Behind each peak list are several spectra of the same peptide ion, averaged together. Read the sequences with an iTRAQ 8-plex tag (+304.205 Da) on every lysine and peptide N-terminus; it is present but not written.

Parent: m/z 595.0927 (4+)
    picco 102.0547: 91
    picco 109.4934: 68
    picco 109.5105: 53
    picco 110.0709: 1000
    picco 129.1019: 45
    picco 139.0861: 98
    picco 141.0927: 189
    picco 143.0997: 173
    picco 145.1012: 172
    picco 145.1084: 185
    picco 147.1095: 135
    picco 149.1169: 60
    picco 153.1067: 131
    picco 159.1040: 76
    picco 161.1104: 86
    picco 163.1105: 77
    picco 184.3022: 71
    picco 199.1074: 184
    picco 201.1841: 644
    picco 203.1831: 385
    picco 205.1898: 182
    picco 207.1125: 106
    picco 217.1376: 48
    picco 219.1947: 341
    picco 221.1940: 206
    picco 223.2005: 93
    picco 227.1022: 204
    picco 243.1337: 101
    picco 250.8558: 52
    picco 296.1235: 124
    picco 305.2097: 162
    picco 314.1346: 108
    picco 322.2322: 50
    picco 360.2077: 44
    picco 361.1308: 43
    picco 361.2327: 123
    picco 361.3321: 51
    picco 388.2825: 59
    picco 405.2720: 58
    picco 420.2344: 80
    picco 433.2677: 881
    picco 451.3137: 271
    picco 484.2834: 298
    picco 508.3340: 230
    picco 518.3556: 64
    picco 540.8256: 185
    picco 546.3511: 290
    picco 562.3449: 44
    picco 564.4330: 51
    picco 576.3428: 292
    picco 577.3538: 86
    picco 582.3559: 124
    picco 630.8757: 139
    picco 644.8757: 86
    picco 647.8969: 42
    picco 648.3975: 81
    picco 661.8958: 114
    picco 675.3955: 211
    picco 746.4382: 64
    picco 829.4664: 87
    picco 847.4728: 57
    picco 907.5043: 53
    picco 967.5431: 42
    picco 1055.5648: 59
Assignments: y1 451.31, y2 508.33, y5 829.47, y7 1055.56, b1 433.27, b2 546.35, b3 675.40, b4 746.44, b7++ 661.90, y3-H2O 577.35, y12-H2O++ 907.50, a1 405.27, a2 518.36, internal PES-H2O 296.12, internal PES 314.13, internal ASGK 648.40, immonium E 102.05, intact tag 305.21
ID: QLEASGKPESFSGK (secure, 99%)
Formula: C84[13C]21H173N26[15N]3O32
Theoretical neutral mass: 2376.3417 Da
Matched intensity: 30%
Bonds covered: 8 of 13
Protein match: Oxygen-evolving enhancer protein 1-2, chloroplastic (PSBO2, Q9S841)
Location: 216-229

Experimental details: The sample was prepared from Arabidopsis thaliana. The experiment used HCD for fragmentation.